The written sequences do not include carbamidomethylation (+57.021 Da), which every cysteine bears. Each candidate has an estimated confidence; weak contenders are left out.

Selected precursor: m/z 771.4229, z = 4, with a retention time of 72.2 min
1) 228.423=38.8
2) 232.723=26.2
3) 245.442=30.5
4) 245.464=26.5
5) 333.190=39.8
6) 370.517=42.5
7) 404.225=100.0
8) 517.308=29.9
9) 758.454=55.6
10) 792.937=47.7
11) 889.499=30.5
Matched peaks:
* 333.190 = y3
* 404.225 = y4
* 517.308 = y5
* 758.454 = y8
* 792.937 = b15-H2O++
* 889.499 = y9
Proposed peptides:
  KIVTHQVPEVLEGATIYSLDMGALLAGTR	60%
  something else	40%
Precursor neutral mass: 3081.662 Da

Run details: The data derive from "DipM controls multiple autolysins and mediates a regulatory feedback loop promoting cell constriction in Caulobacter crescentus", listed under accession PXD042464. The biological source of the sample is Caulobacter vibrioides. The study maps protein interaction partners of the cell-division regulator DipM and its autolysin targets in Caulobacter crescentus by crosslinking co-immunoprecipitation and mass spectrometry. These runs belong to the SdpA-FLAG bait experiment, in which the FLAG-tagged lytic transglycosylase SdpA is compared with an untagged SdpA control strain. The protease here was trypsin. Mass spectrometer Q Exactive Plus, fragmentation HCD.